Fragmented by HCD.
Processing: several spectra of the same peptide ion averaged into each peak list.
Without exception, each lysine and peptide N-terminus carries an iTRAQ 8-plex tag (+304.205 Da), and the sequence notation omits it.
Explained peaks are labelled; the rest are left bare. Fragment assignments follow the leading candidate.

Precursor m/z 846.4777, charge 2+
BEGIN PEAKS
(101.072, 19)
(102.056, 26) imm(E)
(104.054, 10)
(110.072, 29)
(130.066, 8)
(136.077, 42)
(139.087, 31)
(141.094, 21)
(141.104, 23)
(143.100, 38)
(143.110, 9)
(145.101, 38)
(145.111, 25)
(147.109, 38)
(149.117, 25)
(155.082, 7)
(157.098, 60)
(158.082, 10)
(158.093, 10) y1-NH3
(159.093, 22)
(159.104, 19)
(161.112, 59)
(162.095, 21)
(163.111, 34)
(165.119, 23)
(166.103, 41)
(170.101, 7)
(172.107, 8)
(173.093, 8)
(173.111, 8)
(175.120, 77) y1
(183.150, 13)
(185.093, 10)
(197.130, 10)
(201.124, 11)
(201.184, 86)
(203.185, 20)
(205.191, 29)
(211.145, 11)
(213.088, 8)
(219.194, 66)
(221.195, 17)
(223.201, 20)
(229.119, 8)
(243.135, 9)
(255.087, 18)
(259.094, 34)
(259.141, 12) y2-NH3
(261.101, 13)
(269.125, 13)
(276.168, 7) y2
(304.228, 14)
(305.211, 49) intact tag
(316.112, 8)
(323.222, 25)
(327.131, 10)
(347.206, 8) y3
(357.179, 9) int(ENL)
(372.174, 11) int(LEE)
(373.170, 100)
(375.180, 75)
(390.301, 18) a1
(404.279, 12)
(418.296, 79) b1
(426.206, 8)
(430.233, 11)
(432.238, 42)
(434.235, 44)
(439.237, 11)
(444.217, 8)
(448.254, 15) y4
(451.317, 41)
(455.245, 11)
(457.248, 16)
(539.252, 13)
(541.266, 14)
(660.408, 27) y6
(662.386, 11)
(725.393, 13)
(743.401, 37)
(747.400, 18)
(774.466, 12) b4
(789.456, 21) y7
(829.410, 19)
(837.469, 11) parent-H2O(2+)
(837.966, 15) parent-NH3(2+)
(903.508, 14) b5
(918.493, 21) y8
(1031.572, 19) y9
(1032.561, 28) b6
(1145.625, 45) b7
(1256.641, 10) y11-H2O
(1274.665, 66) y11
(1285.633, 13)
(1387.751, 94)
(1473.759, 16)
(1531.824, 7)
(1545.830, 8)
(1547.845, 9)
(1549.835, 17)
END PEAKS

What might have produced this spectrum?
{"IENLEELVTATR": 0.99}